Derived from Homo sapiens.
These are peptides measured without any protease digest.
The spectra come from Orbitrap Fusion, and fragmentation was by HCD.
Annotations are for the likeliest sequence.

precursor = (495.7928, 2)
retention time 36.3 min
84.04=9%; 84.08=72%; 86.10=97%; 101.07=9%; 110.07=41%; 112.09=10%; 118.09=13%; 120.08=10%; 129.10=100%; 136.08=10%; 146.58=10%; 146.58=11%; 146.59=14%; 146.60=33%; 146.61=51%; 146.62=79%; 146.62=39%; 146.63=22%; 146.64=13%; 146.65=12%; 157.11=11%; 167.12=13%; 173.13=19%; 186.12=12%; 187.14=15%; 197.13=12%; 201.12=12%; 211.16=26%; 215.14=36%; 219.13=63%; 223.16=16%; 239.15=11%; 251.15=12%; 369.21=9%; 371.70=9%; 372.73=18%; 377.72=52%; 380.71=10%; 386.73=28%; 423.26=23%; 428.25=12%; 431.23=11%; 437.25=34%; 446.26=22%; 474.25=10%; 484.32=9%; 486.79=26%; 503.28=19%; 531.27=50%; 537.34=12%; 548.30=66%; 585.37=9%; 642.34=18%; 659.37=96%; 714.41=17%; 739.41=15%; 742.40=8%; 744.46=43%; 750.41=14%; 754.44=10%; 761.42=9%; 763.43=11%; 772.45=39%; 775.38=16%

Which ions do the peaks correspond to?
84.08 is Imm-K-NH3; 86.10 is Imm-L/I; 112.09 is Imm-R-NH3; 118.09 is y1; 201.12 is y2-H2O; 219.13 is y2; 239.15 is b2-NH3; 369.21 is b3-H2O; 377.72 is b7-H2O++; 386.73 is b7++; 428.25 is b8-H2O++; 437.25 is b8++; 446.26 is a4; 474.25 is b4; 486.79 is parent-H2O++; 503.28 is a5; 531.27 is b5; 642.34 is b6-NH3; 659.37 is b6; 744.46 is a7; 754.44 is b7-H2O; 772.45 is b7

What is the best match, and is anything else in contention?
RVMSGKLTV, probability 98%

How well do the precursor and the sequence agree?
Error +1.9 ppm vs. calculated m/z 495.7919.